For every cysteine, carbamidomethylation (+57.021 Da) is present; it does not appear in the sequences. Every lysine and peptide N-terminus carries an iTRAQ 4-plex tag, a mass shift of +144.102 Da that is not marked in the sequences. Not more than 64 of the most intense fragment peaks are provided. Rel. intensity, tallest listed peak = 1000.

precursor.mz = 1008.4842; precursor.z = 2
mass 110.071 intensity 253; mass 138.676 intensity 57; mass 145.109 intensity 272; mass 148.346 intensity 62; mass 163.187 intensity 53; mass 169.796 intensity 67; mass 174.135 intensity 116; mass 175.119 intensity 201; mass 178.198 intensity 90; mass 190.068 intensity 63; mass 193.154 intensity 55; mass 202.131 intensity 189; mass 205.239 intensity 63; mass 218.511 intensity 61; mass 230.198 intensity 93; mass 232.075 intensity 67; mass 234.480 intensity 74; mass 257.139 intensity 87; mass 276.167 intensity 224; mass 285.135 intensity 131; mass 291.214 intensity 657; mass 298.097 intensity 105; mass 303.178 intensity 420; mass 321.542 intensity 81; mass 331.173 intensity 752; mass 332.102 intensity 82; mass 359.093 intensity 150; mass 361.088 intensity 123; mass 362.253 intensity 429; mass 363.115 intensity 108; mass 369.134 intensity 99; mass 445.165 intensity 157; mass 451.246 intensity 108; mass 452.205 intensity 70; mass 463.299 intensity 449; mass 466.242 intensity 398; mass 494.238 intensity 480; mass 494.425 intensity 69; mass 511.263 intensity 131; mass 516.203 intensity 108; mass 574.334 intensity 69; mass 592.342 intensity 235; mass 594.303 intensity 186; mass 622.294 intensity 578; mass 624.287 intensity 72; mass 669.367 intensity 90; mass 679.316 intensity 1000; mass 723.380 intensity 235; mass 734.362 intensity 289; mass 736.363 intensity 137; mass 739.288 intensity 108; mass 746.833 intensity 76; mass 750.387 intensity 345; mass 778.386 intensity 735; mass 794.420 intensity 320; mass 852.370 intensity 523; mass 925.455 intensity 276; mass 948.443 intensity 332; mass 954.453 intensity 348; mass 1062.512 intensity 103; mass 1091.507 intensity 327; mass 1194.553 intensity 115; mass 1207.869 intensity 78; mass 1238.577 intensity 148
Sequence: GEYQGVFHCAMETAK
Estimated confidence: very high, 99%
Mods: only the fixed ones
Monoisotopic mass: 2014.9485 Da
Precursor mass error: +2.7 ppm
Matched intensity: 73%
Bonds covered: 14 of 14
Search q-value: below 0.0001
Species: Mus musculus
Order not fixed by the main ion series: none
Fragment ions:
mz,ion
291.214,y1
362.253,y2
463.299,y3
592.342,y4
723.380,y5
794.420,y6
954.453,y7
1091.507,y8
1238.577,y9
202.131,b1
331.173,b2
494.238,b3
622.294,b4
679.316,b5
778.386,b6
925.455,b7
1062.512,b8
574.334,y4-18
174.135,a1
303.178,a2
466.242,a3
594.303,a4
750.387,a6
232.075,internal CA
257.139,internal FH-28
285.135,internal FH
298.097,internal HC
363.115,internal CAM
369.134,internal HCA
445.165,internal FHC
516.203,internal FHCA
110.071,immonium H
145.109,intact tag

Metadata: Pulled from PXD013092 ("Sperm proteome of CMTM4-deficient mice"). Species: Mus musculus. The sample: material: sperm; itraq mix: Cmtm4 knockout and wild type. Proteolytic enzyme: trypsin. MS used: Q Exactive.